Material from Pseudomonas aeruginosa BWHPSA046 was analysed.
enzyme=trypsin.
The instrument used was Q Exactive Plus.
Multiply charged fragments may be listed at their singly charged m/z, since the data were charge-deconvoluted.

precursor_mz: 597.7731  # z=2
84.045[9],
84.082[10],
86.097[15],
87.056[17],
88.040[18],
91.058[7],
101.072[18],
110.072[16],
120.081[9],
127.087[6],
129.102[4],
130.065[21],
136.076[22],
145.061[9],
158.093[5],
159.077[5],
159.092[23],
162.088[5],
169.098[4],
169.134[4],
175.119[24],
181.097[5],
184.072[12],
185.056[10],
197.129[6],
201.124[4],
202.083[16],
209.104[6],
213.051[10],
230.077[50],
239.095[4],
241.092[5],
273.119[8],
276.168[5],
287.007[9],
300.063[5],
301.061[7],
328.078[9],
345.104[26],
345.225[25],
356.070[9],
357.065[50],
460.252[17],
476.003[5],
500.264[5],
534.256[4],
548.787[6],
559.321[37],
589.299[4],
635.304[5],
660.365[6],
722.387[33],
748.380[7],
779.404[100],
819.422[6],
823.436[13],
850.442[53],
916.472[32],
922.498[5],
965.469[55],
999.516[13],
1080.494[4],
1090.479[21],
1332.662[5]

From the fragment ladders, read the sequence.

Since the precursor at m/z 597.7731 has charge 2+, its neutral mass is 1193.532 Da.

y ladder, read from the C-terminal end, beginning with water plus a proton (19.018):
y1 175.119: +156.101 = R
y3 345.225: +170.106 = possibly A + V, or G + L/I
y4 460.252: +115.027 = D
y5 559.321: +99.069 = V
y6 722.387: +163.066 = Y
y7 779.404: +57.017 = G
y8 850.442: +71.038 = A
y9 965.469: +115.027 = D
y10 1080.494: +115.025 = D
The last y ion falls 114.04 short of MH+, which corresponds to N

b ions: N-terminus first, starting mass one proton (1.007):
b2 230.077: +229.070 = possibly D + N
b3 345.104: +115.027 = D

So far the sequence reads NDDAGYVD{170.106}R, with masses in place of the unread parts.

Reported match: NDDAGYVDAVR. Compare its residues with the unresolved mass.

170.106 = AV (calculated 170.106)
Total: 1193.531 Da calculated, 1193.532 Da from the precursor.

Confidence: 99%
Fragment matches:
* 87.056 = a1
* 88.040 = immonium D
* 136.076 = immonium Y
* 158.093 = y1-NH3
* 175.119 = y1
* 202.083 = a2
* 213.051 = b2-NH3
* 230.077 = b2
* 328.078 = b3-NH3
* 345.104 = b3
* 345.225 = y3
* 460.252 = y4
* 559.321 = y5
* 722.387 = y6
* 779.404 = y7
* 850.442 = y8
* 965.469 = y9
* 1080.494 = y10